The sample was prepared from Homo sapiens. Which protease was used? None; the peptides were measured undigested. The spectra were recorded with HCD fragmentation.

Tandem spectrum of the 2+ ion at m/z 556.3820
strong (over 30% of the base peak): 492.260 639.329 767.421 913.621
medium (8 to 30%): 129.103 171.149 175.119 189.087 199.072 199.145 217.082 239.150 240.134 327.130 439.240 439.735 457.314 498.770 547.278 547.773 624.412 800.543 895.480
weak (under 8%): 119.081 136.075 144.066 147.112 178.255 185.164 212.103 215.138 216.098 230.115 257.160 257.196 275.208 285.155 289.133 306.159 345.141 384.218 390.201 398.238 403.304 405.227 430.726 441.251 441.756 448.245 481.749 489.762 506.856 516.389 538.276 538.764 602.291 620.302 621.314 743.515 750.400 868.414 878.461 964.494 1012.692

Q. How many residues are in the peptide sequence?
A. Residue count: 10.

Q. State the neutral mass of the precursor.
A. A neutral mass of 1110.749 Da follows from (m/z − 1.00728) × 2.

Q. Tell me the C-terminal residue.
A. Lysine, symbol K.

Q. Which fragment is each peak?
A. 129.103: y1-H2O | 147.112: y1 | 171.149: a2 | 199.145: b2 | 257.196: y2-H2O | 275.208: y2 | 403.304: y3 | 457.314: y8++ | 516.389: y4 | 743.515: y6 | 800.543: y7 | 913.621: y8 | 1012.692: y9

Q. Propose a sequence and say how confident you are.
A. VVLGNIIKKK, confident, 99%
Apparently also in the isolation window: DTQKFSVMR (2+, m/z 556.28): 175.119: y1 | 217.082: b2 | 306.159: y2 | 345.141: b3 | 405.227: y3 | 492.260: y4 | 620.302: b5 | 639.329: y5 | 767.421: y6 | 895.480: y7